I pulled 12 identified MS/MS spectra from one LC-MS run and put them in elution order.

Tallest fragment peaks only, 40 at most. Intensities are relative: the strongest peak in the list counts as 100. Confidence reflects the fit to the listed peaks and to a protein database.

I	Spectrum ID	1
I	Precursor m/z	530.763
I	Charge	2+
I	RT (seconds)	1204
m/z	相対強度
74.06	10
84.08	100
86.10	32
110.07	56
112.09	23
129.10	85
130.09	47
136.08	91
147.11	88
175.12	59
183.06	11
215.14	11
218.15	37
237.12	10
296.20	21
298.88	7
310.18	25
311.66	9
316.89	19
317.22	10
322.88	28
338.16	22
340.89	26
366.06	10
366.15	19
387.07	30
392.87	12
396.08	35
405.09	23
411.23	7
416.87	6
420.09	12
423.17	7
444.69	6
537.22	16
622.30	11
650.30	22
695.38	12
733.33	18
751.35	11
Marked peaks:
- y1 +K, 147.11
- y2 +Y, 310.18
- y3 +T, 411.23
- y7, 695.38
- b5, 366.15
- b6 +G, 423.17
- b8 +GG, 537.22
- b9 +I, 650.30
- b10 +T, 751.35
- y1-18, 129.10
- y1-17, 130.09
- a5, 338.16
- a9, 622.30
- IT internal, 215.14
- imm T, 74.06
- imm K-17, 84.08
- imm L/I, 86.10
- imm H, 110.07
- imm Y, 136.08
Peptide matches:
1. GGGGHGGGITYK: very strong
Source protein: NADH dehydrogenase [ubiquinone] 1 beta subcomplex subunit 2 (At1g76200, Q8LDK3)
Residues: 2-13
Taxon: Arabidopsis thaliana
Neutral mass: 1059.511 Da

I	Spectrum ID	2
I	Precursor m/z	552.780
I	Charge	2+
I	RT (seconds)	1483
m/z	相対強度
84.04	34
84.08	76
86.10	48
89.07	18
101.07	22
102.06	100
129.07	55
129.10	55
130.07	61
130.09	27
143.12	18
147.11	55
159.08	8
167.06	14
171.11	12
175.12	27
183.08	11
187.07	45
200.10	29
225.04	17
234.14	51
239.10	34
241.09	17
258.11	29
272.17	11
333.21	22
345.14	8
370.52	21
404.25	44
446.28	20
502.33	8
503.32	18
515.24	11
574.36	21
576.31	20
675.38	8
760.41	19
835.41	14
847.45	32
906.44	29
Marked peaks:
- y1 +K, 147.11
- y2 +S, 234.14
- y3 +V, 333.21
- y4 +A, 404.25
- y5 +V, 503.32
- y6 +A, 574.36
- y8 +GE, 760.41
- y9 +S, 847.45
- b2 +AG, 129.07
- b3 +E, 258.11
- b4 +S, 345.14
- y1-18, 129.10
- y1-17, 130.09
- a2, 101.07
- imm E-18, 84.04
- imm K-17, 84.08
- imm E, 102.06
Peptide matches:
1. AGESGEAVAVSK: very strong
Neutral mass: 1103.545 Da

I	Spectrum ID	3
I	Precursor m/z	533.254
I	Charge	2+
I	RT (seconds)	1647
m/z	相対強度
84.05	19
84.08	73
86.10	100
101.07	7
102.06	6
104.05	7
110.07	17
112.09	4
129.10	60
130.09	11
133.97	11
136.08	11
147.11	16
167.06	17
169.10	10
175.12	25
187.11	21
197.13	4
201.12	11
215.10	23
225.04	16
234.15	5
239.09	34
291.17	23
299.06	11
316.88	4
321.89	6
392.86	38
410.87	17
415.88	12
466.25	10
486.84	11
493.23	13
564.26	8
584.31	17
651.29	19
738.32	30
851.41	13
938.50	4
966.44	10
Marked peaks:
- y1 +K, 147.11
- y2 +S, 234.15
- y3 +G, 291.17
- y5 +SD, 493.23
- y6 +A, 564.26
- y7 +S, 651.29
- y8 +S, 738.32
- y9 +L, 851.41
- y10 +D, 966.44
- b2 +VD, 215.10
- y1-18, 129.10
- y1-17, 130.09
- a2, 187.11
- imm K-17, 84.08
- imm L/I, 86.10
Peptide matches:
1. VDLSSASDGSK: strong
Neutral mass: 1064.493 Da

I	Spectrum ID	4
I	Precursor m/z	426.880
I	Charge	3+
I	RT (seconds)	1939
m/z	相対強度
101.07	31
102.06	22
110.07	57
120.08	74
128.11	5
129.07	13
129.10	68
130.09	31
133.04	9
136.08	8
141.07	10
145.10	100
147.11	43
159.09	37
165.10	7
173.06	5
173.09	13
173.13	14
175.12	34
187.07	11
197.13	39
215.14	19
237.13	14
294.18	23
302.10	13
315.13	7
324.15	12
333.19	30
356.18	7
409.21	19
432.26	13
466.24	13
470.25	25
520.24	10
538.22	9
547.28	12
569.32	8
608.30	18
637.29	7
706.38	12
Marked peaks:
- y1 +K, 147.11
- y2 +W, 333.19
- y3 +H, 470.25
- y4 +V, 569.32
- y5 +H, 706.38
- b2 +TA, 173.09
- y1-18, 129.10
- y1-17, 130.09
- a2, 145.10
- DGE internal, 302.10
- imm E, 102.06
- imm H, 110.07
- imm W, 159.09
Peptide matches:
1. TADGEVHVHWK: very strong
Neutral mass: 1277.618 Da

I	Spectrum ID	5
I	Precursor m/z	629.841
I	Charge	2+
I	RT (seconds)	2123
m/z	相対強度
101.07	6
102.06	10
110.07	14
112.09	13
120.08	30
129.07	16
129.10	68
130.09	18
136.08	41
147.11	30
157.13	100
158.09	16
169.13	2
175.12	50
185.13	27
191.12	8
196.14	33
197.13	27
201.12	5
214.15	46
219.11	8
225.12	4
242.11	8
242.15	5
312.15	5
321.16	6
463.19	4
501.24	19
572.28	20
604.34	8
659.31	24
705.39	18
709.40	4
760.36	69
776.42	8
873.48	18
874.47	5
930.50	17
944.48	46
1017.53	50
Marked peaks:
- y1 +R, 175.12
- y5, 604.34
- y6 +T, 705.39
- y7 +A, 776.42
- y8 +P, 873.48
- y9 +G, 930.50
- y10 +S, 1017.53
- b2 +QI, 242.15
- y1-17, 158.09
- b2-17, 225.12
- b3-17, 312.15
- a1, 101.07
- a2, 214.15
- SGP internal, 242.11
- imm R-17, 112.09
Peptide matches:
1. QISGPATSTQIR: very strong
Neutral mass: 1257.667 Da

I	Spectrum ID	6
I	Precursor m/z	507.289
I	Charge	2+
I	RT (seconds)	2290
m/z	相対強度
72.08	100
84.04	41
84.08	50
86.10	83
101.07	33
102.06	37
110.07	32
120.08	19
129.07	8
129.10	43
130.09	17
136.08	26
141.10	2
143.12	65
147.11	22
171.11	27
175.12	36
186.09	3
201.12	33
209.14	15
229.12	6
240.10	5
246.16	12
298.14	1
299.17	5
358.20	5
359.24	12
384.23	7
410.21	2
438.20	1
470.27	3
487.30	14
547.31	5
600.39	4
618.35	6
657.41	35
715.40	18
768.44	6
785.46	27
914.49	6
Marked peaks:
- y1 +R, 175.12
- y2 +A, 246.16
- y3 +L, 359.24
- y4 +Q, 487.30
- y5 +L, 600.39
- y6 +G, 657.41
- y7 +Q, 785.46
- b2 +VE, 229.12
- y4-17, 470.27
- a2, 201.12
- GL-28 internal, 143.12
- GL internal, 171.11
- QG internal, 186.09
- QGL internal, 299.17
- imm V, 72.08
- imm E-18, 84.04
- imm L/I, 86.10
- imm Q, 101.07
- imm E, 102.06
Peptide matches:
1. VEQGLQLAR: very strong
Neutral mass: 1012.563 Da

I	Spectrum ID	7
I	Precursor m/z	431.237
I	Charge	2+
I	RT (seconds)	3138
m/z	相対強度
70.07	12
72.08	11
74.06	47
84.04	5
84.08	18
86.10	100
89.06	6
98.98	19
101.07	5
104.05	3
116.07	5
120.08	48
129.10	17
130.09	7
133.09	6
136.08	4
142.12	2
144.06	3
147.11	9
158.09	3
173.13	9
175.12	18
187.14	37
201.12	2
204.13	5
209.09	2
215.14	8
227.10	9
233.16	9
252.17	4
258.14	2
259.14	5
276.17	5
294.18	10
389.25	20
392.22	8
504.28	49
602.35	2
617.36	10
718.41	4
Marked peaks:
- y1 +R, 175.12
- y2 +T, 276.17
- y3 +L, 389.25
- y4 +D, 504.28
- y5 +L, 617.36
- y6 +T, 718.41
- b1 +[Acetyl]-T, 144.06
- y1-17, 158.09
- y2-17, 259.14
- b2-18, 227.10
- a1, 116.07
- TL-28 internal, 187.14
- TL internal, 215.14
- imm T, 74.06
- imm L/I, 86.10
Peptide matches:
1. [Acetyl]-TTLDLTR: very strong
Neutral mass: 860.459 Da

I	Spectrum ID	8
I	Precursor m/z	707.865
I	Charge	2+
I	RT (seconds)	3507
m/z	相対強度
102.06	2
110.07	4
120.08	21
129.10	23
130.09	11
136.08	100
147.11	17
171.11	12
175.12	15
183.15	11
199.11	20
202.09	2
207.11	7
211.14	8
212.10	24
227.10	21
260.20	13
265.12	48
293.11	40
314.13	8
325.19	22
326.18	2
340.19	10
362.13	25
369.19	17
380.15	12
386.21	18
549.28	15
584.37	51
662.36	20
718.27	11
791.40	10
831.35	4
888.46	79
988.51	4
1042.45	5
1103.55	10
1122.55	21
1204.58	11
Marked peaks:
- y1 +K, 147.11
- y2 +L, 260.20
- y5 +PNI, 584.37
- y9, 988.51
- y10 +D, 1103.55
- y11 +T, 1204.58
- b2 +LP, 211.14
- b8, 831.35
- b10 +PN, 1042.45
- y1-18, 129.10
- y1-17, 130.09
- a2, 183.15
Peptide matches:
1. LPTDGTMDPNILK: very strong
Neutral mass: 1413.715 Da
Another precursor seems to contribute: YESFPEIYPNR, charge 2, m/z 707.84; its peaks: y1 175.12, b2 293.11, b3 380.15, y3 386.21, y4 549.28, y5 662.36, y6 791.40, y7 888.46, y9 1122.55

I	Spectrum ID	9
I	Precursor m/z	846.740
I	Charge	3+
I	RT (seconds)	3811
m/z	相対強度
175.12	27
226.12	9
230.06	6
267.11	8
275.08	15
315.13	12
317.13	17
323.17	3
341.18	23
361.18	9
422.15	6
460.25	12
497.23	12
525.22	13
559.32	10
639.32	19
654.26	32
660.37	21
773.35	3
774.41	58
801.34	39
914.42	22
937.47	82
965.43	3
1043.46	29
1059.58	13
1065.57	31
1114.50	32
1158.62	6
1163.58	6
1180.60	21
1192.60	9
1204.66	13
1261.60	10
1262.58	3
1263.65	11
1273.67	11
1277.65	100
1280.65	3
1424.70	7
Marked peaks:
- y1 +R, 175.12
- y3 +GE, 361.18
- y4 +V, 460.25
- y5 +V, 559.32
- y6 +T, 660.37
- y7 +N, 774.41
- y8 +Y, 937.47
- y9 +K, 1065.57
- y10 +D, 1180.60
- y11 +P, 1277.65
- y11(2+), 639.32
- y12 +F, 1424.70
- b3 +MAN, 317.13
- b5 +AH, 525.22
- b6 +E, 654.26
- b7 +F, 801.34
- b8 +I, 914.42
- b9 +E, 1043.46
- b10 +A, 1114.50
- y10-17, 1163.58
- a5, 497.23
- HE internal, 267.11
- PDK internal, 341.18
Peptide matches:
1. MANAHEFIEAFPDKYNTVVGER: very strong
Neutral mass: 2537.198 Da

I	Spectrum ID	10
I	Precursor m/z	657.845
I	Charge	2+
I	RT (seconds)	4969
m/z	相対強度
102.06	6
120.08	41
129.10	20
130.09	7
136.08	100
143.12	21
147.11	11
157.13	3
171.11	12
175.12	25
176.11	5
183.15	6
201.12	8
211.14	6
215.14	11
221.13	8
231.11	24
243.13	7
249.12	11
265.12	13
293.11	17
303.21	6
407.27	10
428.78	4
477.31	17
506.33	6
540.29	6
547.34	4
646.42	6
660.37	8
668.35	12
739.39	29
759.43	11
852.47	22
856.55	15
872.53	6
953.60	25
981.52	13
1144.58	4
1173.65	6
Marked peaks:
- y1 +R, 175.12
- y4 +FAF, 540.29
- y5 +Q, 668.35
- y6 +A, 739.39
- y7 +L, 852.47
- y8 +E, 981.52
- y9 +Y, 1144.58
- b2 +GL, 171.11
- a2, 143.12
- EL-28 internal, 215.14
- EL internal, 243.13
- YE-28 internal, 265.12
- YE internal, 293.11
- imm E, 102.06
- imm F, 120.08
- imm Y, 136.08
Peptide matches:
1. GLYELAQFAFR: very strong
Neutral mass: 1313.675 Da
Another precursor seems to contribute: FTIPPLVVSTLK, charge 2, m/z 657.91; its peaks: y1 147.11, b2 249.12, y5 547.34, y6 646.42, y8 856.55, y9 953.60

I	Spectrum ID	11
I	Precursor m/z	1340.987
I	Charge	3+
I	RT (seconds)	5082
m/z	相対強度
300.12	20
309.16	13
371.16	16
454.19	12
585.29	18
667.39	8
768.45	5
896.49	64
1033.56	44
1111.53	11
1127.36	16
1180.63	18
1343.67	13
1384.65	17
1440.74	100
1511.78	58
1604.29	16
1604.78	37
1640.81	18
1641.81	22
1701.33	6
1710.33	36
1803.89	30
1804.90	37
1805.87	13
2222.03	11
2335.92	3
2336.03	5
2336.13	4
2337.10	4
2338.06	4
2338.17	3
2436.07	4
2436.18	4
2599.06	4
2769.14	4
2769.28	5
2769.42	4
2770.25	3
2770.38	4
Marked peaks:
- y5, 667.39
- y6 +T, 768.45
- y8 +GA, 896.49
- y9 +H, 1033.56
- y10 +F, 1180.63
- y11 +Y, 1343.67
- y12 +P, 1440.74
- y13 +A, 1511.78
- y14 +E, 1640.81
- y15 +Y, 1803.89
- y24(2+), 1384.65
- y29(2+), 1604.29
- y31-17(2+), 1701.33
- b6-18, 585.29
- PNP internal, 309.16
- y29(2+) isotope, 1604.78
- y14 isotope, 1641.81
- y15 isotope, 1804.90
Peptide matches:
1. IASETTPNPAASIGLYVDC[Carbamidomethyl]GSIYEAPYFHGATHLLER: strong
Neutral mass: 4019.939 Da

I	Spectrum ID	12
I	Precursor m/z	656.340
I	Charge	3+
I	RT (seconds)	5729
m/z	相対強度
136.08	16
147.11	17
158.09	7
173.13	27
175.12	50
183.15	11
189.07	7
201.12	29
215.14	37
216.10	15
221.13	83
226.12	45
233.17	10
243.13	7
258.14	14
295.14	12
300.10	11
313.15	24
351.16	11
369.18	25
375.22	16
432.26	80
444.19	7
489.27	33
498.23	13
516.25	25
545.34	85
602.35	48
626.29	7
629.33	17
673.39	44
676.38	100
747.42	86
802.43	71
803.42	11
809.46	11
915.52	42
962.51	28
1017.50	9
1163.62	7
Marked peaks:
- y1 +R, 175.12
- y4 +SLG, 432.26
- y5 +I, 545.34
- y6 +M, 676.38
- y7 +A, 747.42
- y9 +SQ, 962.51
- y1-17, 158.09
- y15-18(2+), 802.43
- a2, 221.13
- IS-28 internal, 173.13
- IS internal, 201.12
- QS internal, 216.10
- PQ internal, 226.12
- SLG internal, 258.14
- PQS-18 internal, 295.14
- PQS internal, 313.15
- PQSM internal, 444.19
Peptide matches:
1. TFPQSMISLSQAMISLGR: strong
Neutral mass: 1965.998 Da

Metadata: Taxonomy: Arabidopsis thaliana. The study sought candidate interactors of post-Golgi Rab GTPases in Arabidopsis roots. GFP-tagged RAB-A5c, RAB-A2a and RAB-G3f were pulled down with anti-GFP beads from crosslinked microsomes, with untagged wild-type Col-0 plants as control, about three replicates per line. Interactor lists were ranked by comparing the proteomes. Sample details: strain: Col-0; material: roots; treatment: naphthyl acetic acid; dose: 5 µM; time: 3 days after treatment (17 days growth); medium: 0.3x Murashige and Skoog, 1% sucrose, liquid; extract: anti-GFP co-immunoprecipitation of crosslinked microsomes. The proteins underwent trypsin digestion. MS used: Q Exactive.